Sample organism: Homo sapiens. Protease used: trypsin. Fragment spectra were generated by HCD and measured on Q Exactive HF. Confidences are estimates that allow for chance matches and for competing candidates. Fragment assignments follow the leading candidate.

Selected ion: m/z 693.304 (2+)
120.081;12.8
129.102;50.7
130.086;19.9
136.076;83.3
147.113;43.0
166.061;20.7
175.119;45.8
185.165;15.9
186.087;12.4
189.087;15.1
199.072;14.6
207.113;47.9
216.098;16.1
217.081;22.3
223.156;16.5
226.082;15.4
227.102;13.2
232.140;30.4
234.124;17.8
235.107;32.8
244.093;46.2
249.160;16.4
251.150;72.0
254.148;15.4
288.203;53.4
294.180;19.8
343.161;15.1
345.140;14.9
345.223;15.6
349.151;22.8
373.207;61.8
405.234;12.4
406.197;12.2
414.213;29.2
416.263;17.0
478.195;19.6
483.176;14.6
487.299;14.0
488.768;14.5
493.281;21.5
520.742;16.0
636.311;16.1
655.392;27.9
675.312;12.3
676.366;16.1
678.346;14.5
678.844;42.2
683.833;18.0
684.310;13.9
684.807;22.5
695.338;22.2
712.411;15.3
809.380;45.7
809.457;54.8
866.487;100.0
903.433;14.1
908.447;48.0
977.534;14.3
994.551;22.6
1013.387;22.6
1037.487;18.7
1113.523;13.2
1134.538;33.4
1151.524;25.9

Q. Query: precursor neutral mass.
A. Using (m/z − 1.00728) × 2, the mass is 1384.593 Da.

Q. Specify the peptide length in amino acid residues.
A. Residues: 11.

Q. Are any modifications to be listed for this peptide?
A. Modifications to report: none.

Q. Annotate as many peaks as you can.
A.
147.113	y1 +K
373.207	y3 +PE
520.742	y8^2
217.081	b2 +SE
483.176	b4 +EH
1013.387	b8
129.102	y1-H2O
130.086	y1-NH3
1151.524	y9-H2O
199.072	b2-H2O
189.087	a2

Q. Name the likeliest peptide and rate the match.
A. SEEHNTWEPEK
How sure: 99%
Lower-ranked matches: none found

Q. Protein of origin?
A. Chromobox protein homolog 5 (CBX5, P45973), residues 45 to 55.

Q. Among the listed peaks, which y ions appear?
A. y1, y3 and y8.

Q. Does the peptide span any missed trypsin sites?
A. No site was missed.